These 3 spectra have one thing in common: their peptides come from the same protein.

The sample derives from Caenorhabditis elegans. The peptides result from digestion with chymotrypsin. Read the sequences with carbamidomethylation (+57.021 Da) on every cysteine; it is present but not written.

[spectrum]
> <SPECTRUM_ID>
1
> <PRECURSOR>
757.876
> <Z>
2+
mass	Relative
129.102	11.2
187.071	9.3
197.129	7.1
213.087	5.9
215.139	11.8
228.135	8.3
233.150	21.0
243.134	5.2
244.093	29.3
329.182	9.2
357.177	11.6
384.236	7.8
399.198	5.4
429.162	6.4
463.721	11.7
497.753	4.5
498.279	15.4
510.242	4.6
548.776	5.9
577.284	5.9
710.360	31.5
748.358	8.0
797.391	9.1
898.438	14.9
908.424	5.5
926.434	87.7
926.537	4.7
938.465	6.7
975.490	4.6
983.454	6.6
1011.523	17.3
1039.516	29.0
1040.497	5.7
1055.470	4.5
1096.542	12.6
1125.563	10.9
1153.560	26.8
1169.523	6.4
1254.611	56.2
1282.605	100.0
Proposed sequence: LNRNPDSEIGGEIT
Estimated probability: 99%
What each peak is: y_2 (233.150), b_2 (228.135), b_3 (384.236), b_4 (498.279), b_6 (710.360), b_7 (797.391), b_7(2+) (399.198), b_8 (926.434), b_8(2+) (463.721), b_9 (1039.516), b_10 (1096.542), b_10(2+) (548.776), b_11 (1153.560), b_11(2+) (577.284), b_12 (1282.605), y_2-18 (215.139), b_8-18 (908.424), a_8 (898.438), a_9 (1011.523), a_11 (1125.563), a_12 (1254.611), int GE (187.071), int PD (213.087), int EI (243.134), int GGE (244.093), int EIGG (357.177), int PDSE (429.162)

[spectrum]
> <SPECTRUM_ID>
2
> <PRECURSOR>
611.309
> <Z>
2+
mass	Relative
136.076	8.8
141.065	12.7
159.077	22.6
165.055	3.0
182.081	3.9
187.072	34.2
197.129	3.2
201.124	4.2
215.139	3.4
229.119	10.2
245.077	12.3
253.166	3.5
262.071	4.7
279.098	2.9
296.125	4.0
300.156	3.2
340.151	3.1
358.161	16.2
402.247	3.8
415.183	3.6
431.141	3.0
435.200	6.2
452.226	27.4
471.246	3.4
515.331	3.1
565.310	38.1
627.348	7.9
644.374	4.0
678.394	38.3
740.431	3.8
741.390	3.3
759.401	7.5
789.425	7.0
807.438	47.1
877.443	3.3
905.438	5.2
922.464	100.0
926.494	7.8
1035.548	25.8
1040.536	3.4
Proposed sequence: GEIDELLRNY
Estimated probability: 99%
What each peak is: y_1 (182.081), y_2 (296.125), y_3 (452.226), y_4 (565.310), y_5 (678.394), y_6 (807.438), y_7 (922.464), y_8 (1035.548), b_2 (187.072), b_3 (300.156), b_4 (415.183), b_8 (926.494), b_9 (1040.536), y_2-17 (279.098), y_3-17 (435.200), y_6-18 (789.425), y_7-17 (905.438), a_2 (159.077), int ID-28 (201.124), int ID (229.119), int DE (245.077), int EID-18 (340.151), int EID (358.161), int IDEL (471.246), imm(Y) (136.076)

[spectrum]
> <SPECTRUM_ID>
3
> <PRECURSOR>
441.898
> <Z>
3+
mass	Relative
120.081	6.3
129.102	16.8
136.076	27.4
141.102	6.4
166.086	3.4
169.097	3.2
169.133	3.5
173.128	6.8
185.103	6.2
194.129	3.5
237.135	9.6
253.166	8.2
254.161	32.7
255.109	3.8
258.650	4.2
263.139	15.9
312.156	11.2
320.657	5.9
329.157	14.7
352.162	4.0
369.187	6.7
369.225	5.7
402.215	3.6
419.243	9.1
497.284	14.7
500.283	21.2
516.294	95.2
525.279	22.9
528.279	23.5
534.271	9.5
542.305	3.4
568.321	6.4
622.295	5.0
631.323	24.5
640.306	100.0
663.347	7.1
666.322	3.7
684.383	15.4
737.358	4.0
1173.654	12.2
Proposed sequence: DGRPVDPAPRPF
Estimated probability: 99%
What each peak is: y_1 (166.086), y_2 (263.139), y_3 (419.243), y_4 (516.294), y_4(2+) (258.650), y_6 (684.383), b_3 (329.157), b_5 (525.279), b_6 (640.306), b_6(2+) (320.657), b_7 (737.358), b_7(2+) (369.187), y_3-17 (402.215), b_6-18 (622.295), a_5 (497.284), int PA-28 (141.102), int PA (169.097), int RP (254.161), int PVD (312.156), imm(F) (120.081)

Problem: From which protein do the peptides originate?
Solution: Aspartic protease 4 (asp-4, Q21966).

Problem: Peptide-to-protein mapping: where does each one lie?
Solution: GEIDELLRNY (80-89), LNRNPDSEIGGEIT (237-250), DGRPVDPAPRPF (416-427).

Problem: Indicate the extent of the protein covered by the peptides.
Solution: The covered part amounts to 36 of 444 residues (8%).